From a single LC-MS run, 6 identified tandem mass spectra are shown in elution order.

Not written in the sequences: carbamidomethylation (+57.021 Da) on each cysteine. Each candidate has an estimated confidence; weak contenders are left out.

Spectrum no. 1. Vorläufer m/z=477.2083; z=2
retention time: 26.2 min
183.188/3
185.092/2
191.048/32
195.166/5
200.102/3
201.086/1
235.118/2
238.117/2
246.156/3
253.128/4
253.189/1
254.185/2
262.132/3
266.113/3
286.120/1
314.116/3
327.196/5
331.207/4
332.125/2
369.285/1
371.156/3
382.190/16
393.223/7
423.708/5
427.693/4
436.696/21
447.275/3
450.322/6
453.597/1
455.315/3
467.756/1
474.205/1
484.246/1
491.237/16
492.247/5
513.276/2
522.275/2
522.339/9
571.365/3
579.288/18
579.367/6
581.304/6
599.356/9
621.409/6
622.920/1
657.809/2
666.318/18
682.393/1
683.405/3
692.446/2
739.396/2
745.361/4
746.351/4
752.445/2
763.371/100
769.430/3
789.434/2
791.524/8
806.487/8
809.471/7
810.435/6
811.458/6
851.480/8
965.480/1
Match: [Carbamyl]-M[Oxidation]PSGEFAR
Certainty: 0.99
Alternatives: none close
Fragment annotation:
- internal PS, 185.092
- b1, 191.048
- y2, 246.156
- internal PSGE, 371.156
- y7^2+, 382.190
- y3, 393.223
- y5, 579.288
- y6, 666.318
- y7-18, 745.361
- y7-17, 746.351
- y7, 763.371

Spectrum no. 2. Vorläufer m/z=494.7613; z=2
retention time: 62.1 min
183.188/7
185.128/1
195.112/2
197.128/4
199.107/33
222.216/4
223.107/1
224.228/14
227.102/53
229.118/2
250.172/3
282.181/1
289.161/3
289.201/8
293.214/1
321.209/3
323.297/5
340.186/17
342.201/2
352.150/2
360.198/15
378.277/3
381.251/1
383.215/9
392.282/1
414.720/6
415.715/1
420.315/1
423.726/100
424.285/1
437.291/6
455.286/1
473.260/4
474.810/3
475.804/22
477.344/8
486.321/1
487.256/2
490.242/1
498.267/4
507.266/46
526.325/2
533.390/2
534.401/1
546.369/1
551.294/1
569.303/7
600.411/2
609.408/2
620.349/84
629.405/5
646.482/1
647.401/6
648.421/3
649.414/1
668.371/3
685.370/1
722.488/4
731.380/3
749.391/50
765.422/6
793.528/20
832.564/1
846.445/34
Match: [Carbamyl]-VPELFANR
Certainty: 0.99
Alternatives: none close
Fragment annotation:
- internal PE-28, 199.107
- internal PE, 227.102
- y2, 289.161
- internal PEL, 340.186
- y3, 360.198
- y7-18^2+, 414.720
- y7^2+, 423.726
- internal PELF, 487.256
- y4-17, 490.242
- y4, 507.266
- y5, 620.349
- y6-18, 731.380
- y6, 749.391
- y7, 846.445

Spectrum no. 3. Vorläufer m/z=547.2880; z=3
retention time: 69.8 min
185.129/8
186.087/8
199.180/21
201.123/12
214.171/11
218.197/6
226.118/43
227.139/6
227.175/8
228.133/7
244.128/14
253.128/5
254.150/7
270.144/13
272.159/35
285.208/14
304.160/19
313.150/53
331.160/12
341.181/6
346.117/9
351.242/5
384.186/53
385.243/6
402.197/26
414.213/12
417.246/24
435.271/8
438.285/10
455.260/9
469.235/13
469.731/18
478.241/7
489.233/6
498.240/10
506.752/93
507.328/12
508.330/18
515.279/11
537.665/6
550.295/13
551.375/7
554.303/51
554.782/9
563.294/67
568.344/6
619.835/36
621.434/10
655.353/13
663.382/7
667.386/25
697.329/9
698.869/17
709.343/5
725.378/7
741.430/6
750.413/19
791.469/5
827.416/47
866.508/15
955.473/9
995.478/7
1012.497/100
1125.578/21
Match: [Carbamyl]-SLSALIGQCIHIER
Certainty: 0.99
Alternatives: none close
Fragment annotation:
- internal AL, 185.129
- internal GQ, 186.087
- internal LI-28, 199.180
- internal LS, 201.123
- b2-18, 226.118
- internal LI, 227.175
- b2, 244.128
- internal LSA-18, 254.150
- internal LSA, 272.159
- y2, 304.160
- b3-18, 313.150
- b3, 331.160
- internal GQC, 346.117
- b4-18, 384.186
- internal LSAL, 385.243
- b4, 402.197
- y6^2+, 414.213
- y3, 417.246
- y7-18^2+, 469.235
- y7-17^2+, 469.731
- y7^2+, 478.241
- y8-17^2+, 498.240
- y8^2+, 506.752
- b5, 515.279
- y4, 554.303
- y9-17^2+, 554.782
- y9^2+, 563.294
- y10^2+, 619.835
- y11^2+, 655.353
- y5, 667.386
- y12^2+, 698.869
- y6, 827.416
- y7, 955.473
- y8-17, 995.478
- y8, 1012.497
- y9, 1125.578

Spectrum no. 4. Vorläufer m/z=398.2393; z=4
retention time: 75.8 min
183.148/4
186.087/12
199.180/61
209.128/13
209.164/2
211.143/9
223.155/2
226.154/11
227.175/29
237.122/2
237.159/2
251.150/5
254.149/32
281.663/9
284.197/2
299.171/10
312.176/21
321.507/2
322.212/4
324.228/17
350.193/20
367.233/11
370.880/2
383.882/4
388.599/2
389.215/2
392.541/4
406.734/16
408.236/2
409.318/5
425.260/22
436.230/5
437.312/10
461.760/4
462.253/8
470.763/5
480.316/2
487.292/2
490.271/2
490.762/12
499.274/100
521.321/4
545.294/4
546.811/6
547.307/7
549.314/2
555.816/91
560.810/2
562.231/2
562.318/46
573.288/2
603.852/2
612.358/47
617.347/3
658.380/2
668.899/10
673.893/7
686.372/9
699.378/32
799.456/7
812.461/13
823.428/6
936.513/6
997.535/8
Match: [Carbamyl]-PLLLLGQLHHLHR
Certainty: 0.99
Alternatives: none close
Fragment annotation:
- internal GQ, 186.087
- internal LL-28, 199.180
- internal LH-28, 223.155
- a2, 226.154
- internal LL, 227.175
- internal LH, 251.150
- b2, 254.149
- y4^2+, 281.663
- internal LLG, 284.197
- internal LGQ, 299.171
- y2, 312.176
- y5^2+, 350.193
- b3, 367.233
- y9^3+, 370.880
- y6^2+, 406.734
- y3-17, 408.236
- y3, 425.260
- internal GQLH, 436.230
- y7-17^2+, 462.253
- y7^2+, 470.763
- b4, 480.316
- y8-17^2+, 490.762
- y8^2+, 499.274
- y4-17, 545.294
- y9-17^2+, 547.307
- y9^2+, 555.816
- y4, 562.318
- y10^2+, 612.358
- y11^2+, 668.899
- y5, 699.378
- y6, 812.461
- y8, 997.535

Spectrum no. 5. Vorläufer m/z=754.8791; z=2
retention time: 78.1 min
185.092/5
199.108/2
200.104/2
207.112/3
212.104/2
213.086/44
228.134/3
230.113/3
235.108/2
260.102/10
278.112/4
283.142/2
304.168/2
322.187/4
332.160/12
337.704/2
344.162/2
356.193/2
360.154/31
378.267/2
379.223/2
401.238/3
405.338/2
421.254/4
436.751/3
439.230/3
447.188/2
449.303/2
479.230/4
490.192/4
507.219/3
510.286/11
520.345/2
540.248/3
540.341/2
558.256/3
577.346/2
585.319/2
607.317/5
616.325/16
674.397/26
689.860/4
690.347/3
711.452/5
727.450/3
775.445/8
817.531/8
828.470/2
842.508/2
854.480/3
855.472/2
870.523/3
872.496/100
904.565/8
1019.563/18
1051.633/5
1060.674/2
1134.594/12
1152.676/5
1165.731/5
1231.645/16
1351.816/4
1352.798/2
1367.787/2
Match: [Carbamyl]-SFPDFPTPGVVFR
Certainty: 0.99
Alternatives: none close
Fragment annotation:
- internal PD-28, 185.092
- internal PT, 199.108
- internal PD, 213.086
- b2-18, 260.102
- b2, 278.112
- y2, 322.187
- y6^2+, 337.704
- internal FPD, 360.154
- y7-18^2+, 379.223
- y3, 421.254
- y8^2+, 436.751
- b4, 490.192
- internal FPDF, 507.219
- y9^2+, 510.286
- internal PDFPT, 558.256
- y5, 577.346
- y11-18^2+, 607.317
- y11^2+, 616.325
- y6, 674.397
- y12^2+, 689.860
- y7, 775.445
- y8-18, 854.480
- y8-17, 855.472
- y8, 872.496
- y9, 1019.563
- y10, 1134.594
- y11, 1231.645

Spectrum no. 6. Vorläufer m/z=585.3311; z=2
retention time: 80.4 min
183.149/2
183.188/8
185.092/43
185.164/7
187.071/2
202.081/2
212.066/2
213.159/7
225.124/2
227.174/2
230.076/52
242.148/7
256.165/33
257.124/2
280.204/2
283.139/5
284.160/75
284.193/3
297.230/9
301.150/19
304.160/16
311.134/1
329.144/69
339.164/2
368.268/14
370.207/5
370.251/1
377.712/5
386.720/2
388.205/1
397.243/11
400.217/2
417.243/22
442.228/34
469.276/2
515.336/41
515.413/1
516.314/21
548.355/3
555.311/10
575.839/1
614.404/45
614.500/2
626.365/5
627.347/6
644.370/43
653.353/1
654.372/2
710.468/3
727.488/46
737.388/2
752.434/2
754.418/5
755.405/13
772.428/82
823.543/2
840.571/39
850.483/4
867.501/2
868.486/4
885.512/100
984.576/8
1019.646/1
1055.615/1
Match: [Carbamyl]-AAVLQQVLER
Certainty: 0.90
Alternatives: none close
Fragment annotation:
- internal AVL, 284.193
- y2, 304.160
- internal LQQ, 370.207
- y6-18^2+, 377.712
- y6^2+, 386.720
- y3-17, 400.217
- y3, 417.243
- internal VLQQ, 469.276
- y4, 516.314
- y5-18, 626.365
- y5-17, 627.347
- y5, 644.370
- y6-18, 754.418
- y6-17, 755.405
- y6, 772.428
- y7-18, 867.501
- y7-17, 868.486
- y7, 885.512
- y8, 984.576
- y9, 1055.615

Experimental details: The specimen is from Homo sapiens. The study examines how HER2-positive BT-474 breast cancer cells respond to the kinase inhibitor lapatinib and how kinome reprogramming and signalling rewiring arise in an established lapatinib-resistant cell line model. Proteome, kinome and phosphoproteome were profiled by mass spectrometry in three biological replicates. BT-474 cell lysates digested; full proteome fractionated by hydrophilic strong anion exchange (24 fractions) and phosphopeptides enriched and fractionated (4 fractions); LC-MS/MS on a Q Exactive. Sample conditions: strain: BT-474; material: cultured breast cancer cells; extract: full proteome, hydrophilic strong anion exchange fractionation; fraction: 6. The digestion used trypsin. MS2 fragmentation method: HCD.